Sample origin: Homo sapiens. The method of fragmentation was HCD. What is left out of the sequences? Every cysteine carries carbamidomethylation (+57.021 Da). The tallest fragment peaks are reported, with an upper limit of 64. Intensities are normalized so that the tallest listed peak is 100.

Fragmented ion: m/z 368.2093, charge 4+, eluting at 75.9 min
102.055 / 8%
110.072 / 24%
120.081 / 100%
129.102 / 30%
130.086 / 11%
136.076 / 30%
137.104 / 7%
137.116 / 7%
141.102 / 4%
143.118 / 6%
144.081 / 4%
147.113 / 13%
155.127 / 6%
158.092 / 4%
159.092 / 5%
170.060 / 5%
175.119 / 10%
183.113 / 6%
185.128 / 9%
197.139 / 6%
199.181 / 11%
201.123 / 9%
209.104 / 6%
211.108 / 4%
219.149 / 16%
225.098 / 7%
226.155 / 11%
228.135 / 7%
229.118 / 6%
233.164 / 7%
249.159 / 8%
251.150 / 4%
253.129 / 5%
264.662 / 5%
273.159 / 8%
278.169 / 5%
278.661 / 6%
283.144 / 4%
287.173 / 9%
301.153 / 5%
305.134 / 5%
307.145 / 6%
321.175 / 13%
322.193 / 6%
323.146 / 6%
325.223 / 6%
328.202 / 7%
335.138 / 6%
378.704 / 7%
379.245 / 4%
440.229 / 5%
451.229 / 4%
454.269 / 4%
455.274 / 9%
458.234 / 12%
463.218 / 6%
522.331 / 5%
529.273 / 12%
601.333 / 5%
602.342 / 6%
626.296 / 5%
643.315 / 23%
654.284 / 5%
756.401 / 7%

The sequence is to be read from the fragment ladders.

The precursor, m/z 368.2093 with charge state 4+, has neutral mass 1468.808 Da.

y series (read from the C-terminus; start 19.018, water plus a proton):
y1 147.113: +128.095 = K
y3 321.175: +174.062 = a gap consistent with S + S
y4 458.234: +137.059 = H
y5 529.273: +71.039 = A
y6 643.315: +114.042 = N
y7 756.401: +113.086 = L/I
End of the y ladder to MH+: 713.41 = residues left unassigned

The b ladder begins at 1.007 (a proton) and is read from the N-terminus:
b2 226.155: +225.148 = maybe K + P; order not shown
b3 325.223: +99.068 = V
b4 454.269: +129.046 = E
b5 601.333: +147.064 = F

Joining the ladders at b 601.333 and y 756.401: 113.09 = L/I

Partial sequence: <gap 225.148>VEFLLNAH<gap 174.062>K. I and L are not distinguished.

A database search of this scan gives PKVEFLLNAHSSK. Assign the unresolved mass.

225.148: PK, 225.148 by calculation
174.062: SS, 174.064 by calculation
Calculated mass 1468.804 Da; observed 1468.808 Da.

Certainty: high, 99%
What each peak is: 120.08 -> immonium F, 129.10 -> y1-H2O, 110.07 -> immonium H, 643.32 -> y6, 147.11 -> y1, 321.18 -> y3, 529.27 -> y5, 458.23 -> y4, 226.16 -> b2, 130.09 -> y1-NH3, 201.12 -> int(VE-CO), 102.06 -> immonium E, 756.40 -> y7, 228.14 -> int(LN), 225.10 -> int(HS), 378.70 -> y7^2, 325.22 -> b3, 323.15 -> int(NAH), 229.12 -> int(VE), 209.10 -> int(AH), 440.23 -> y4-H2O, 601.33 -> b5, 454.27 -> b4, 211.11 -> int(VE-H2O)